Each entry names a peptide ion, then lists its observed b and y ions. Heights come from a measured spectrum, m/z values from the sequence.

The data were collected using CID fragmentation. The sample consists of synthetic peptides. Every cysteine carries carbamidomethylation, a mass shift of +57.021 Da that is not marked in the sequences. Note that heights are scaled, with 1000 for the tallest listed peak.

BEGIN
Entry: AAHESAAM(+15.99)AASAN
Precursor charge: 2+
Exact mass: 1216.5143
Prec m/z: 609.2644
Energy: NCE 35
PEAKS
204.098: 29 (y2); 284.130: 29 (b6²⁺); 291.130: 88 (y3); 362.167: 44 (y4); 393.166: 44 (b8²⁺); 409.183: 29 (b4); 428.685: 103 (b9²⁺); 433.204: 74 (y5); 464.203: 456 (b10²⁺); 496.215: 103 (b5);
507.719: 853 (b11²⁺); 538.227: 29 (y11²⁺); 543.238: 1000 (b12²⁺); 567.252: 103 (b6); 573.746: 88 (y12²⁺); 580.240: 44 (y6); 638.289: 88 (b7); 785.325: 221 (b8); 856.362: 191 (b9); 927.399: 765 (b10);
1014.431: 191 (b11); 1085.468: 29 (b12)
END

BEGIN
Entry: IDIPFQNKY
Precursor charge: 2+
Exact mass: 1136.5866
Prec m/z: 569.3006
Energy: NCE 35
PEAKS
182.081: 190 (y1); 229.118: 110 (b2); 276.642: 610 (y4²⁺); 310.176: 150 (y2); 342.202: 210 (b3); 398.703: 80 (y6²⁺); 424.219: 110 (y3); 439.255: 110 (b4); 455.245: 400 (y7²⁺); 478.764: 570 (b8²⁺);
512.759: 30 (y8²⁺); 552.278: 920 (y4); 586.324: 30 (b5); 699.346: 80 (y5); 714.382: 60 (b6); 796.399: 1000 (y6); 828.425: 140 (b7); 909.483: 130 (y7); 956.520: 240 (b8); 1024.510: 30 (y8)
END

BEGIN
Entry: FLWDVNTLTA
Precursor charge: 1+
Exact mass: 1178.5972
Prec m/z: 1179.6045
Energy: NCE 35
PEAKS
447.239: 34 (b3); 562.266: 85 (b4); 618.346: 34 (y6); 661.334: 271 (b5); 775.377: 169 (b6); 876.425: 237 (b7); 919.452: 102 (y8); 989.509: 1000 (b8); 1090.557: 525 (b9)
END

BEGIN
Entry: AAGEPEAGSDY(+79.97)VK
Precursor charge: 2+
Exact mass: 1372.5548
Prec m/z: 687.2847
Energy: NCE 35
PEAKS
329.146: 150 (b4); 489.211: 30 (y3); 523.216: 390 (y9²⁺); 555.241: 30 (b6); 587.737: 10 (y10²⁺); 604.238: 10 (y4); 616.248: 100 (y11²⁺); 626.278: 70 (b7); 651.766: 20 (y12²⁺); 748.291: 130 (y6);
819.328: 80 (y7); 885.358: 20 (b10); 948.371: 20 (y8); 1045.424: 1000 (y9); 1128.388: 10 (b11); 1227.457: 20 (b12); 1231.488: 30 (y11)
END

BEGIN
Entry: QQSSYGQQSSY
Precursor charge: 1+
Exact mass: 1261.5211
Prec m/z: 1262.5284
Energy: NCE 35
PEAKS
431.188: 57 (b4); 484.204: 143 (y4); 594.252: 114 (b5); 612.262: 100 (y5); 651.273: 514 (b6); 669.284: 357 (y6); 779.332: 214 (b7); 832.347: 628 (y7); 907.390: 286 (b8); 919.379: 428 (y8);
994.422: 229 (b9); 1006.411: 1000 (y9); 1081.454: 300 (b10); 1134.470: 71 (y10)
END

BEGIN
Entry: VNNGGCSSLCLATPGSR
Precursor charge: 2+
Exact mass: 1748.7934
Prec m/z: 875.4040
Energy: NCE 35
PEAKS
319.172: 10 (y3); 385.183: 20 (b4); 416.225: 1000 (y4); 431.216: 10 (y8²⁺); 442.204: 20 (b5); 487.758: 10 (y9²⁺); 517.273: 700 (y5); 588.310: 290 (y6); 602.235: 20 (b6); 654.805: 20 (y12²⁺);
683.316: 30 (y13²⁺); 689.267: 50 (b7); 701.394: 170 (y7); 711.827: 20 (y14²⁺); 768.848: 120 (y15²⁺); 776.299: 60 (b8); 825.870: 50 (y16²⁺); 861.425: 260 (y8); 889.383: 30 (b9); 974.509: 80 (y9);
1049.414: 50 (b10); 1061.541: 80 (y10); 1148.573: 90 (y11); 1162.498: 40 (b11); 1233.535: 210 (b12); 1308.604: 20 (y12); 1334.583: 230 (b13); 1365.625: 40 (y13); 1422.646: 30 (y14); 1488.657: 10 (b15);
1575.689: 20 (b16)
END

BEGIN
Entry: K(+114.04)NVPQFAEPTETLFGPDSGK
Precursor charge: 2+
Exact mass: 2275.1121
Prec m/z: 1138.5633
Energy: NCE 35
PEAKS
357.188: 50 (b2); 406.193: 30 (y4); 456.257: 780 (b3); 503.246: 130 (y5); 553.309: 30 (b4); 560.267: 490 (y6); 681.368: 130 (b5); 689.330: 30 (y13²⁺); 707.336: 340 (y7); 728.857: 20 (b12²⁺);
785.399: 20 (b13²⁺); 820.420: 140 (y8); 828.436: 130 (b6); 887.444: 10 (b15²⁺); 899.473: 310 (b7); 910.939: 40 (y17²⁺); 921.468: 180 (y9); 935.970: 20 (b16²⁺); 993.484: 50 (b17²⁺); 1017.494: 30 (y19²⁺);
1028.516: 660 (b8); 1037.000: 50 (b18²⁺); 1050.510: 50 (y10); 1151.558: 30 (y11); 1226.616: 30 (b10); 1248.611: 1000 (y12); 1355.659: 90 (b11); 1377.653: 300 (y13); 1448.690: 200 (y14); 1456.707: 50 (b12);
1569.791: 100 (b13); 1595.759: 120 (y15); 1716.859: 140 (b14); 1773.881: 30 (b15); 1820.870: 480 (y17); 1919.938: 20 (y18); 1985.960: 20 (b17)
END